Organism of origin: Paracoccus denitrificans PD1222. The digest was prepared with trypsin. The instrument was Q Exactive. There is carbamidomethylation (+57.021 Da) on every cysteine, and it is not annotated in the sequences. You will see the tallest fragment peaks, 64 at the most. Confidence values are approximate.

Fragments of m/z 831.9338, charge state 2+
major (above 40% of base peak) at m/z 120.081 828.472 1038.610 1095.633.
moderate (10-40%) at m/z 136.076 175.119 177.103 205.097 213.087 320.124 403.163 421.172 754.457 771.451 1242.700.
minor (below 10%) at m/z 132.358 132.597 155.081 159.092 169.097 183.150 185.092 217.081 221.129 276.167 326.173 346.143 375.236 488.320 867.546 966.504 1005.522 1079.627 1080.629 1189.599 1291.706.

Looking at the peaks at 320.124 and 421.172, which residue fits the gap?
Gap of 101.048 observed, consistent with residue mass 101.048 for threonine (T).

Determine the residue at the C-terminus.
R (arginine).

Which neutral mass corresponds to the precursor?
That works out to 1661.853 Da: (m/z − 1.00728) × 2.

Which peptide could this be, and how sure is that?
1. GFDTFGPIGPWLVTR - 99%

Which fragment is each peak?
120.081 -> immonium F, 155.081 -> GP internal, 159.092 -> immonium W, 175.119 -> y1, 177.103 -> a2, 205.097 -> b2, 217.081 -> DT internal, 276.167 -> y2, 320.124 -> b3, 375.236 -> y3, 403.163 -> b4-H2O, 421.172 -> b4, 488.320 -> y4, 771.451 -> y6, 828.472 -> y7, 1038.610 -> y9, 1095.633 -> y10, 1242.700 -> y11

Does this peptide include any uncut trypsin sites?
Zero missed sites.

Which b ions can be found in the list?
b2, b3 and b4.

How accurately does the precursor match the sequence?
Calculation gives m/z 831.9356, hence an error of -2.1 ppm.